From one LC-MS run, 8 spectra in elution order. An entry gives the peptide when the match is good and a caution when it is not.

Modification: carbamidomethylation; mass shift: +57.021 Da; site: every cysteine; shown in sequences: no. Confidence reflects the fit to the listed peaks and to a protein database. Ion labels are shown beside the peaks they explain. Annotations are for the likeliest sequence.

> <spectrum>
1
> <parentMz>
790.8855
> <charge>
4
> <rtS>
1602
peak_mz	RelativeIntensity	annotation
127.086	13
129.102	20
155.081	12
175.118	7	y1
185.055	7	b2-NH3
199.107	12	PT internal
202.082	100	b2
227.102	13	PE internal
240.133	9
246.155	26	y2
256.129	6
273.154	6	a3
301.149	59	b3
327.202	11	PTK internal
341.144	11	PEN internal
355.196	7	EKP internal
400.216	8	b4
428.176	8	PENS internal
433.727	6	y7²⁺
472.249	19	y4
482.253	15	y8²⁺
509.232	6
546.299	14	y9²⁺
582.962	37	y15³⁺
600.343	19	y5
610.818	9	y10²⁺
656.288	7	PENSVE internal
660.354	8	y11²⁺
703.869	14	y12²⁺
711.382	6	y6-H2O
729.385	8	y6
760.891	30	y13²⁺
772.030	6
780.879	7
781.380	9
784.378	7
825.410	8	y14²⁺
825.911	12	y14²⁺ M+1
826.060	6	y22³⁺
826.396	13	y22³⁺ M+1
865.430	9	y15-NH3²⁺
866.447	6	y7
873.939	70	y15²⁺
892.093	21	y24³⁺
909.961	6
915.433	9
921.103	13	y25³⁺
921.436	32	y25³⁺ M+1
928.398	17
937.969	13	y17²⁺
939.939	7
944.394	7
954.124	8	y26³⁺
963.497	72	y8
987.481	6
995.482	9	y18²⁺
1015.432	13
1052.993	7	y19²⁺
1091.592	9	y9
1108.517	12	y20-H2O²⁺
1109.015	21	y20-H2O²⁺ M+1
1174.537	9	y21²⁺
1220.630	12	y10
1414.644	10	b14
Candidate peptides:
1. SNVVSPTKNEDN(deam)GAPENSVEKPHEKPEAR (prob. 99%)
Elemental formula: C131H210N40O51
Theoretical neutral mass: 3159.5069 Da
Precursor mass error: +1.9 ppm
Measured neutral mass: 3159.513 Da
Residues whose order the peaks leave open: S1-N2, P6-T7, N9-E10, G13-A14, P26-E27

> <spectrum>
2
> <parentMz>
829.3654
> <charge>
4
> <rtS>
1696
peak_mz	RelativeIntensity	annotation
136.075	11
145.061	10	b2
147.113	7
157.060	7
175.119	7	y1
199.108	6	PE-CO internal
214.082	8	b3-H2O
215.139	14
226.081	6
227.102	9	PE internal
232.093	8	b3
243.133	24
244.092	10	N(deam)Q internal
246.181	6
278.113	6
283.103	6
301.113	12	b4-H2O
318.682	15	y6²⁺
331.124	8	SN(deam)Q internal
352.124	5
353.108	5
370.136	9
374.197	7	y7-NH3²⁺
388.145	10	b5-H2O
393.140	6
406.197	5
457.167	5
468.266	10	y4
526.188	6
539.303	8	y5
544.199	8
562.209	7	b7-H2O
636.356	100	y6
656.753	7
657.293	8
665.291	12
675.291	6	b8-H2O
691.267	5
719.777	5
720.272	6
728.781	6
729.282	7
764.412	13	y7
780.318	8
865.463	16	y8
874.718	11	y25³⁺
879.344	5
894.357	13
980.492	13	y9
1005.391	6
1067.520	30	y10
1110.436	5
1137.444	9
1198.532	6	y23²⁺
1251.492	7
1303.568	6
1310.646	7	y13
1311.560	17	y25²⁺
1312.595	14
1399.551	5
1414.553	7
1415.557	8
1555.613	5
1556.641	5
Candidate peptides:
1. SGSSSSSIPESQSNHSN(deam)QSDSGVSDTQPAGHVR (prob. 25%)
2. SGSSSSSIPESQSN(deam)HSNQSDSGVSDTQPAGHVR (prob. 25%)
3. SGSSSSSIPESQSNHSNQ(deam)SDSGVSDTQPAGHVR (prob. 20%)
4. SGSSSSSIPESQ(deam)SNHSNQSDSGVSDTQPAGHVR (prob. 20%)
These differ only in where the modification sits.
Measured neutral mass: 3313.432 Da

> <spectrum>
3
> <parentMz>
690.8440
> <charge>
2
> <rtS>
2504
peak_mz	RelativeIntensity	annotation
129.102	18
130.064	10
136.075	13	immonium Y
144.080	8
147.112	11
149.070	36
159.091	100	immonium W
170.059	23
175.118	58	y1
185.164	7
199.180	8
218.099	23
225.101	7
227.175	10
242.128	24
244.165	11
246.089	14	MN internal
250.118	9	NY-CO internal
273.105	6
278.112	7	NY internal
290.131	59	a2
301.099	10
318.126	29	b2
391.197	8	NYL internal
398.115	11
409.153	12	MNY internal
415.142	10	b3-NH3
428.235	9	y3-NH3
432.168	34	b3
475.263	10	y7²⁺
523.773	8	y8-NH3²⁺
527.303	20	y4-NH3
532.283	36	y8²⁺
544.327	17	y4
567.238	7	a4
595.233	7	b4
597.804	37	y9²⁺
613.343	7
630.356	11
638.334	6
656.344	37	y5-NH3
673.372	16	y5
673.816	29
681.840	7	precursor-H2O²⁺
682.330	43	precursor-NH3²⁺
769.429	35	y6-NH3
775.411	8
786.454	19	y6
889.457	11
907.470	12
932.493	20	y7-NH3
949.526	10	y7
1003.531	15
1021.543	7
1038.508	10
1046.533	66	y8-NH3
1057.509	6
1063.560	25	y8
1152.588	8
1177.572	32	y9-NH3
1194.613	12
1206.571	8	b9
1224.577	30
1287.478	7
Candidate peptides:
1. WMNYLEVNRR (prob. 99%)
Elemental formula: C61H93N19O16S
Theoretical neutral mass: 1379.6768 Da
Precursor mass error: -2.5 ppm
Measured neutral mass: 1379.673 Da
Residues whose order the peaks leave open: V7-R9

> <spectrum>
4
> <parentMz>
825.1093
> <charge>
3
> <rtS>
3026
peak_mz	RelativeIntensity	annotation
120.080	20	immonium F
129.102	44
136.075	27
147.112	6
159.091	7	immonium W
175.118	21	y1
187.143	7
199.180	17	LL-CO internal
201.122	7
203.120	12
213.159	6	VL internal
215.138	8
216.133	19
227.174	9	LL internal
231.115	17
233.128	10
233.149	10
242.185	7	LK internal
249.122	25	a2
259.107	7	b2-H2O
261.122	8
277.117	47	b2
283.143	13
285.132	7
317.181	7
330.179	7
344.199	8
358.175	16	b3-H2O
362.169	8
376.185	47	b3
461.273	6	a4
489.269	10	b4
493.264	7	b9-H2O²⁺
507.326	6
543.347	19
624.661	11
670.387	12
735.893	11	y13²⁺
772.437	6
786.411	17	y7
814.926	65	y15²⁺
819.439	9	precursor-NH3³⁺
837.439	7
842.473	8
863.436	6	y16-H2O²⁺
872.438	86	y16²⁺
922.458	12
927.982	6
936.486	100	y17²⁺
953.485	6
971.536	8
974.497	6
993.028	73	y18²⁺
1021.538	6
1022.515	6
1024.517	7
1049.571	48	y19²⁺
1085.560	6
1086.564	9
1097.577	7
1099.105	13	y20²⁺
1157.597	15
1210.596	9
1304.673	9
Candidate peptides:
1. EFVLLKDGTGWIATRPASEQVR (prob. 90%)
Elemental formula: C111H177N31O33
Theoretical neutral mass: 2472.3125 Da
Precursor mass error: -2.6 ppm
Measured neutral mass: 2472.306 Da
Residues whose order the peaks leave open: E1-F2, G8-T9, G10-R15, P16-V21

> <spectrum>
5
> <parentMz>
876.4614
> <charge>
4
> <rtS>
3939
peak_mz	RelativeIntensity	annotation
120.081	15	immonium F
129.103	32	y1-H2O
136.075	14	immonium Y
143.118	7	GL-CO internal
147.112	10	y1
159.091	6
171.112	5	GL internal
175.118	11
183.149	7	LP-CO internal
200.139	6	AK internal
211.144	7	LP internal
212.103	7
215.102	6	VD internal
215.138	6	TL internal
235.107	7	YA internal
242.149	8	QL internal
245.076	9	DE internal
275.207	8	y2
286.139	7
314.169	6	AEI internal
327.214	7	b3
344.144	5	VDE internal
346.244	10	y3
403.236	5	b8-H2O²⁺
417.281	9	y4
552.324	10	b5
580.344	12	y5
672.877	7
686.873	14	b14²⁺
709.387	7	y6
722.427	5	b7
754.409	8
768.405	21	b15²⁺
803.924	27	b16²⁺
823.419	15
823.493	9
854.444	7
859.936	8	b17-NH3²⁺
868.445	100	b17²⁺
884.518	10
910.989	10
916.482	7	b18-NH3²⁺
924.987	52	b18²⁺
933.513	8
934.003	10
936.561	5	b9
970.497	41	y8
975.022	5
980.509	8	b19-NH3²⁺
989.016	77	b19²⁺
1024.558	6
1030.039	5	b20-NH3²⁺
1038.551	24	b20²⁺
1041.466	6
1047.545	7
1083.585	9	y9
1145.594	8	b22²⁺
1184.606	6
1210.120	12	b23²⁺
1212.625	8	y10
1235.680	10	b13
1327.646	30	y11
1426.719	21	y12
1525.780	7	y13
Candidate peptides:
1. RGLPQLGTLGAGNHYAEIQVVDEIFNEYAAKK isolated at M+1 (prob. 90%)
Elemental formula: C157H245N43O48
Theoretical neutral mass: 3500.8052 Da
Measured neutral mass: 3501.816 Da (M+1 peak)
Residues whose order the peaks leave open: R1-L3, P4-Q5, L6-G7, T8-L9, G10-N13, F25-N26

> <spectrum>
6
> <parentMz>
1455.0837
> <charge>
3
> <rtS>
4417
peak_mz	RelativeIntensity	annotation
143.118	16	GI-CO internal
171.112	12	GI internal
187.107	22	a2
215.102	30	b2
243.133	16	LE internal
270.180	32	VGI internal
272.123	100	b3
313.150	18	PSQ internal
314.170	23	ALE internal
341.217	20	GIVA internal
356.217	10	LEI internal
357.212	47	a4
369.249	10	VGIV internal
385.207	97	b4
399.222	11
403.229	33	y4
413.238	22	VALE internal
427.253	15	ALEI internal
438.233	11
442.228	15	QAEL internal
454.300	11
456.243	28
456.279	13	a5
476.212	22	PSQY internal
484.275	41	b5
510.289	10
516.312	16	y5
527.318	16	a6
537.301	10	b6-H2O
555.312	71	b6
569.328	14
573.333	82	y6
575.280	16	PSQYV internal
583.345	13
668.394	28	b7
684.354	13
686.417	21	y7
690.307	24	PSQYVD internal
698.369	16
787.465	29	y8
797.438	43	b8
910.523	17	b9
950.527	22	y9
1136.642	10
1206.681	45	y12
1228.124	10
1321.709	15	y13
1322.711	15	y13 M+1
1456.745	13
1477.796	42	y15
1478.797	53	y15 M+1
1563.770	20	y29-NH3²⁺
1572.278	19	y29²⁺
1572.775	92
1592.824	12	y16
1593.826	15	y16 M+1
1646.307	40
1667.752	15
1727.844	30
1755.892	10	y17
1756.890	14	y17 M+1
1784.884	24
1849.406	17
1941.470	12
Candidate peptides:
1. DVGIVALEIYFPSQYVDQAELEKYDGVDAGKYTIGLGQAK (prob. 90%)
Elemental formula: C199H304N46O64
Theoretical neutral mass: 4362.1947 Da
Precursor mass error: +7.9 ppm
Measured neutral mass: 4362.229 Da
Residues whose order the peaks leave open: D1-V2, Y10-F11, P12-K23, G26-V27, A29-K31, G37-K40

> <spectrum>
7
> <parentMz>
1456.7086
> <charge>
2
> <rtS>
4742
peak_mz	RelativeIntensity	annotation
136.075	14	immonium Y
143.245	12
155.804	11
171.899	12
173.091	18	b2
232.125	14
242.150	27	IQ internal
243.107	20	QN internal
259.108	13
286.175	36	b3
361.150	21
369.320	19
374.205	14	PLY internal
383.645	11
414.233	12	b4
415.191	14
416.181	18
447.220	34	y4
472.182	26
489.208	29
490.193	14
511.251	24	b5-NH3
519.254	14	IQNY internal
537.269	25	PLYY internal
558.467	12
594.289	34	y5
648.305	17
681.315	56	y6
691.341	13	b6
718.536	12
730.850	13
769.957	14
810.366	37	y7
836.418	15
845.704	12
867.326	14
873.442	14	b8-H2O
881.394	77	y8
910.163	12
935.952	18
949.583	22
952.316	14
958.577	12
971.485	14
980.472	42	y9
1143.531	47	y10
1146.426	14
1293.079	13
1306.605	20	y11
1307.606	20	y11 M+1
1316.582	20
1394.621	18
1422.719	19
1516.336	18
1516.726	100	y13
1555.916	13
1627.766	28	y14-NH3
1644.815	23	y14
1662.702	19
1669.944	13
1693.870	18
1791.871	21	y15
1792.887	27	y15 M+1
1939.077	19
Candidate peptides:
1. TAIQNYTVTEFQPLYYVAESFNDAK (prob. 99%)
Elemental formula: C134H194N30O43
Theoretical neutral mass: 2911.3916 Da
Precursor mass error: +3.8 ppm
Measured neutral mass: 2911.403 Da
Residues whose order the peaks leave open: T1-A2, N5-Y6, T7-E10, P13-L14, N22-K25

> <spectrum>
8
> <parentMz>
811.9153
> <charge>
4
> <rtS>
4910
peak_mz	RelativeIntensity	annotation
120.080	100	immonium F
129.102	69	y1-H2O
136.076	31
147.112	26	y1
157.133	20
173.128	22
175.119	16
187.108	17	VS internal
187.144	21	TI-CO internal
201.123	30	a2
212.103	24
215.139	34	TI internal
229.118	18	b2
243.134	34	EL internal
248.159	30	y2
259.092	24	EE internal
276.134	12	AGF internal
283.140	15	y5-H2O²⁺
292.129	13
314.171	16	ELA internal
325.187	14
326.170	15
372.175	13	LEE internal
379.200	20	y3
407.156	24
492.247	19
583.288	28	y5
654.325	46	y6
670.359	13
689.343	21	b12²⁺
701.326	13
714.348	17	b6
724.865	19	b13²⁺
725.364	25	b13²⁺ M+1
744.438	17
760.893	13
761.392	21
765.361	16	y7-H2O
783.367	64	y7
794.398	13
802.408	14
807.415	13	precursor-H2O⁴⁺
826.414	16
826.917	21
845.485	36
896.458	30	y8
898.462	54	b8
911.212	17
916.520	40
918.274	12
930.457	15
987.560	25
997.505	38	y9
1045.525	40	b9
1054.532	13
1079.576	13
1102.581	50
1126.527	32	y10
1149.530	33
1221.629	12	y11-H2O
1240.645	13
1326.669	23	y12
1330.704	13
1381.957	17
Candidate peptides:
1. LDNNKELAFFANALEEVSIETIEAGFMTK (prob. 90%)
Elemental formula: C145H226N34O48S
Theoretical neutral mass: 3243.6009 Da
Precursor mass error: +9.6 ppm
Measured neutral mass: 3243.632 Da
Residues whose order the peaks leave open: L1-D2, N3-E6, L7-A8, F10-N12, L14-V17, S18-I19, G25-F26

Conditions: Taxonomy: Homo sapiens. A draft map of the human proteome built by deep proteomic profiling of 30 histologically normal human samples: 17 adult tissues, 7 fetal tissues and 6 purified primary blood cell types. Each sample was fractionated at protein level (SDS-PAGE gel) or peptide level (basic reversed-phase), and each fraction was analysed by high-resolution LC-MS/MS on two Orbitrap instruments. Recorded for this sample: clinical group: histologically normal; time: fetal; material: liver; extract: basic reversed-phase peptide fractionation; method: basic reversed-phase fractionation, LTQ Orbitrap Elite; fraction: 01. The peptides come from proteins digested with trypsin. Fragmentation was done with HCD.